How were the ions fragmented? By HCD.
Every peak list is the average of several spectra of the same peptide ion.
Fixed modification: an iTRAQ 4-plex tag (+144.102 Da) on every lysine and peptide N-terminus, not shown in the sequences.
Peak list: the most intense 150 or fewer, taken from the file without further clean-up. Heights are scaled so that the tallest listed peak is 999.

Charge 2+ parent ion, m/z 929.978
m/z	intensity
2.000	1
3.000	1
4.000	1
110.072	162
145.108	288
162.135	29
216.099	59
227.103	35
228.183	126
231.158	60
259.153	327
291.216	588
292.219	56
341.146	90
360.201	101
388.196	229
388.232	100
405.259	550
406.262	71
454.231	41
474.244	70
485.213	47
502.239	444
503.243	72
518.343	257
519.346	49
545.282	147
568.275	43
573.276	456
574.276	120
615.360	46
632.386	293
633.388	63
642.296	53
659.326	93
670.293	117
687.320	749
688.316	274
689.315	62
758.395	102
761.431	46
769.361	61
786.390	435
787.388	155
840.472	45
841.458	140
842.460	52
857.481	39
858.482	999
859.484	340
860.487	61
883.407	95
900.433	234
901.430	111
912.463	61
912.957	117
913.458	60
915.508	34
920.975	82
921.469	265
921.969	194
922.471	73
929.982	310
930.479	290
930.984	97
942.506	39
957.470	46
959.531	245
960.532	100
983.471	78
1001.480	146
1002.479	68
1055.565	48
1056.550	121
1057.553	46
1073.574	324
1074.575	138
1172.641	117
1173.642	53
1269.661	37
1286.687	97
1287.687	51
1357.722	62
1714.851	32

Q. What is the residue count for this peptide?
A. A total of 14 residues.

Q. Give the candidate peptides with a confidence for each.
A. NENANVNTPENLNK
Confidence in the match: high, 99%

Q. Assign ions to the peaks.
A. tag ion = 145.108 | internal NT = 216.099 | internal PE = 227.103 | a1 = 231.158 | b1 = 259.153 | y1 = 291.216 | y1 isotope = 292.219 | internal PEN = 341.146 | a2 = 360.201 | b2 = 388.196 | y2-NH3 = 388.232 | y2 = 405.259 | y2 isotope = 406.262 | internal PENL = 454.231 | a3 = 474.244 | b3-NH3 = 485.213 | b3 = 502.239 | b3 isotope = 503.243 | y3 = 518.343 | y3 isotope = 519.346 | a4 = 545.282 | internal PENLN = 568.275 | b4 = 573.276 | b4 isotope = 574.276 | y4-NH3 = 615.360 | y4 = 632.386 | y4 isotope = 633.388 | a5 = 659.326 | b5-NH3 = 670.293 | b5 = 687.320 | b5 isotope = 688.316 | b5 2nd isotope = 689.315 | a6 = 758.395 | y5 = 761.431 | b6-NH3 = 769.361 | b6 = 786.390 | b6 isotope = 787.388 | y6-H2O = 840.472 | y6-NH3 = 841.458 | y6-NH3 isotope = 842.460 | y6 = 858.482 | y6 isotope = 859.484 | y6 2nd isotope = 860.487 | b7-NH3 = 883.407 | b7 = 900.433 | b7 isotope = 901.430 | precursor-H2O++ = 920.975 | precursor-NH3++ = 921.469 | precursor-NH3++ isotope = 921.969 | precursor-NH3++ 2nd isotope = 922.471 | precursor++ = 929.982 | precursor++ isotope = 930.479 | precursor++ 2nd isotope = 930.984 | y7-NH3 = 942.506 | y7 = 959.531 | y7 isotope = 960.532 | b8-H2O = 983.471 | b8 = 1001.480 | b8 isotope = 1002.479 | y8-H2O = 1055.565 | y8-NH3 = 1056.550 | y8-NH3 isotope = 1057.553 | y8 = 1073.574 | y8 isotope = 1074.575 | y9 = 1172.641 | y9 isotope = 1173.642 | y10-NH3 = 1269.661 | y10 = 1286.687 | y10 isotope = 1287.687 | y11 = 1357.722

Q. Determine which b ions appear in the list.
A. b1, b2, b3, b4, b5, b6, b7 and b8.

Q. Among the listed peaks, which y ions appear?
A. y1, y2, y3, y4, y5, y6, y7, y8, y9, y10 and y11.

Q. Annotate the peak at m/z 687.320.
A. Ion: b5. m/z: 687.320. Corresponds to the first 5 residues (NENAN), charge 1+.